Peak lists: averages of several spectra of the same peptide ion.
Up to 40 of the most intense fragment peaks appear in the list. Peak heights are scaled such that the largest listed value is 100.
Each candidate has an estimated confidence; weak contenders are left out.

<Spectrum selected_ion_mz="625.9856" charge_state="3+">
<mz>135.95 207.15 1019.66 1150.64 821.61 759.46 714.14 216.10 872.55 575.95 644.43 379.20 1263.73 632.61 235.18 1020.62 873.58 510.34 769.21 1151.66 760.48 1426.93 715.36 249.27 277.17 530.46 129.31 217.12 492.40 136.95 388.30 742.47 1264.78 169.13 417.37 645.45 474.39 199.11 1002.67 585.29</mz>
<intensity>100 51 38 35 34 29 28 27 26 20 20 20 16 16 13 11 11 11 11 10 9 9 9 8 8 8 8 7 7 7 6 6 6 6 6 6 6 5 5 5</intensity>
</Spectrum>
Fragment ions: 417.37: y3, 530.46: y4, 644.43: y5, 759.46: y6, 872.55: y7, 1019.66: y8, 510.34: y8²⁺, 1150.64: y9, 575.95: y9²⁺, 1263.73: y10, 632.61: y10²⁺, 1426.93: y11, 714.14: y11²⁺, 821.61: y13²⁺, 235.18: b2, 742.47: y6-NH3, 1002.67: y8-NH3, 769.21: y12-H2O²⁺, 207.15: a2, 585.29: a5, 135.95: immonium Y, 645.45: y5+i, 760.48: y6+i, 873.58: y7+i, 1020.62: y8+i, 1151.66: y9+i, 1264.78: y10+i
Interpretation: AYSQYLMFLDNLNRK
Confidence in the match: confident
Close rivals: n/a
Elemental formula: C85H130N22O24S
Monoisotopic mass: 1874.9349 Da
Explained intensity: 81%
Cleavages seen: 10 of 14
Order taken from the database: A1-Y2, S3-Q4, N13-K15

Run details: Sample source (organism): Zea mays. Which fragmentation method? HCD. Fragments were measured at unit resolution, so match them within 0.5 m/z.